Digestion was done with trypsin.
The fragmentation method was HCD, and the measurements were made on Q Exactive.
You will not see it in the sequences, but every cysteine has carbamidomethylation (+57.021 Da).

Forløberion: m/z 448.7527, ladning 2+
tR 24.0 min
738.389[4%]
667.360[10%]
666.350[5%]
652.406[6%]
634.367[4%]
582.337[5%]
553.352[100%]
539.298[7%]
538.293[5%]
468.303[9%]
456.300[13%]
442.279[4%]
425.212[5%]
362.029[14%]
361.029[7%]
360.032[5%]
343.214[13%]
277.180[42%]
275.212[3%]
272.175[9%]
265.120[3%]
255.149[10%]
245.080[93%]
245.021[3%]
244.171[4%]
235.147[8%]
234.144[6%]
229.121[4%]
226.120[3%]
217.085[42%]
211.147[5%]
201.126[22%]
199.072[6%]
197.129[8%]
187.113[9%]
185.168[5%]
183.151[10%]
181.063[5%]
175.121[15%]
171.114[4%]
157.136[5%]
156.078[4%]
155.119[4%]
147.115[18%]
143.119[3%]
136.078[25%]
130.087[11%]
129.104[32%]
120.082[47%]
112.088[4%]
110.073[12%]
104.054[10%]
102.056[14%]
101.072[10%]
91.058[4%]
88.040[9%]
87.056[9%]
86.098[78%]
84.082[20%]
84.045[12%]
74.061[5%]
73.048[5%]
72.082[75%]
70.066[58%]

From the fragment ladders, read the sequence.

With m/z 448.7527 and charge 2+, the precursor has a neutral mass of 895.491 Da.

y series (read from the C-terminus; start 19.018, water plus a proton):
y1 175.121: +156.103 = R
y2 272.175: +97.054 = P
y3 343.214: +71.039 = A
y4 456.300: +113.086 = L/I
y5 553.352: +97.052 = P
What is left from the last y ion to MH+: 343.15 = residues left unassigned

Partial sequence: [343.15 Da]PLAPR. Mass does not tell L from I, so L stands for either.

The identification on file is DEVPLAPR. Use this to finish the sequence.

DEV weighs 343.138, for the gap of 343.15.
The whole peptide comes to 895.476 Da, against 895.491 measured.

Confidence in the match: 0.99
Annotated peaks:
| m/z | ion |
|---|---|
| 70.066 | imm P |
| 72.082 | imm V |
| 84.045 | imm E-H2O |
| 86.098 | imm L/I |
| 88.040 | a1 |
| 102.056 | imm E |
| 112.088 | imm R-NH3 |
| 175.121 | y1 |
| 183.151 | internal-PL-CO |
| 197.129 | internal-VP |
| 201.126 | internal-EV-CO |
| 211.147 | internal-PL |
| 217.085 | a2 |
| 229.121 | internal-EV |
| 245.080 | b2 |
| 255.149 | y2-NH3 |
| 272.175 | y2 |
| 277.180 | y5++ |
| 343.214 | y3 |
| 456.300 | y4 |
| 553.352 | y5 |